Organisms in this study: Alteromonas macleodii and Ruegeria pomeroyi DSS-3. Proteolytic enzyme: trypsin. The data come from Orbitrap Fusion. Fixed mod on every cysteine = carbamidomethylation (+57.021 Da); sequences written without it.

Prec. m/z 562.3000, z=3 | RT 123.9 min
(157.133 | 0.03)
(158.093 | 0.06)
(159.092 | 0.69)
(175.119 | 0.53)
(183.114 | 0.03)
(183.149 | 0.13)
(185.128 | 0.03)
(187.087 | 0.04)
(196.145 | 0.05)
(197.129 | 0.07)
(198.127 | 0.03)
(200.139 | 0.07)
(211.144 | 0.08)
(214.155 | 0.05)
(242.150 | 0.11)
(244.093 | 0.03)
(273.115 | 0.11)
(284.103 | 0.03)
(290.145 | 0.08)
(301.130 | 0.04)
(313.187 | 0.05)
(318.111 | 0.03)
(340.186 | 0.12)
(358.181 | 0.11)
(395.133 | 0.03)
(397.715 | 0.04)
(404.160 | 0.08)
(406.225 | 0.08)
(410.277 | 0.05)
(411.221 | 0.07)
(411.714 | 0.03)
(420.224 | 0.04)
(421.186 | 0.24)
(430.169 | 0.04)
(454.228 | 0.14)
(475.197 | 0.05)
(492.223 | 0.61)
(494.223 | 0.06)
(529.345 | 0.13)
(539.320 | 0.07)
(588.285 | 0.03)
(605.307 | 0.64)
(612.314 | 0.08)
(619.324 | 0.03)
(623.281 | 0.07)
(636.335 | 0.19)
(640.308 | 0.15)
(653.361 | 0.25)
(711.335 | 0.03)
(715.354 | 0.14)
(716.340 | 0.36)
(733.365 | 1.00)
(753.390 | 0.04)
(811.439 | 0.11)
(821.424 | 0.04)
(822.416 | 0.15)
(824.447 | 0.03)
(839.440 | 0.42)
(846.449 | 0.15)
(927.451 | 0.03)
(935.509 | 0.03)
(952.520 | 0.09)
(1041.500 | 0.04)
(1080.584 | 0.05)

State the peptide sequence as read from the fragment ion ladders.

Charge 3+ and m/z 562.3000 put the neutral mass of the precursor at 1683.878 Da.

The y series goes from the C-terminus, and its starting value is water plus a proton (19.018):
y1 175.119: +156.101 = R
y2 290.145: +115.026 = D
y3 421.186: +131.041 = M
y4 492.223: +71.037 = A
y5 605.307: +113.084 = L/I
y6 733.365: +128.058 = Q
y7 846.449: +113.084 = L/I
The whole peptide (MH+) lies 838.44 above the last y ion, matching unidentified residues

b series, N-terminal end first, starting from the mass of a proton (1.007):
b2 200.139: +199.132 = a gap, perhaps A + K
b4 410.277: +210.138 = a gap, perhaps L/I + P
b5 539.320: +129.043 = E
b6 653.361: +114.041 = N
b7 839.440: +186.079 = W
b8 952.520: +113.080 = L/I
b9 1080.584: +128.064 = Q

These singly charged ions give only part of the sequence: <gap 199.132><gap 210.138>ENWLQLAMDR. L = Leu or Ile.

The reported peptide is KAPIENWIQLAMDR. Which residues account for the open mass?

KA accounts for the 199.132 gap (calc. 199.132).
PI accounts for the 210.138 gap (calc. 210.137).
The peptide's calculated mass is 1683.877 Da.

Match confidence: 0.99
Annotated peaks:
m/z 733.37: y6
m/z 159.09: imm. W
m/z 605.31: y5
m/z 492.22: y4
m/z 175.12: y1
m/z 839.44: b7
m/z 716.34: y6-17
m/z 653.36: b6
m/z 421.19: y3
m/z 636.34: b6-17
m/z 822.42: b7-17
m/z 846.45: y7
m/z 640.31: int. PIENW
m/z 454.23: int. PIEN
m/z 715.35: y6-18
m/z 183.15: int. PI-28
m/z 340.19: int. PIE
m/z 358.18: y6-18^2
m/z 242.15: int. IQ
m/z 952.52: b8
m/z 290.15: y2
m/z 211.14: int. PI
m/z 404.16: y3-17
m/z 411.22: b7-18^2
m/z 197.13: b4-17^2
m/z 200.14: b2
m/z 539.32: b5
m/z 158.09: y1-17
m/z 1080.58: b9
m/z 214.16: int. IQ-28
m/z 313.19: int. QLA
m/z 475.20: y4-17
m/z 410.28: b4
m/z 420.22: b7^2
m/z 821.42: b7-18
m/z 430.17: int. ENW
m/z 301.13: int. NW
m/z 753.39: int. PIENWI
m/z 411.71: b7-17^2
m/z 244.09: int. EN
m/z 185.13: int. LA
m/z 588.29: y5-17
m/z 157.13: int. LA-28
m/z 318.11: int. AMD
m/z 183.11: b2-17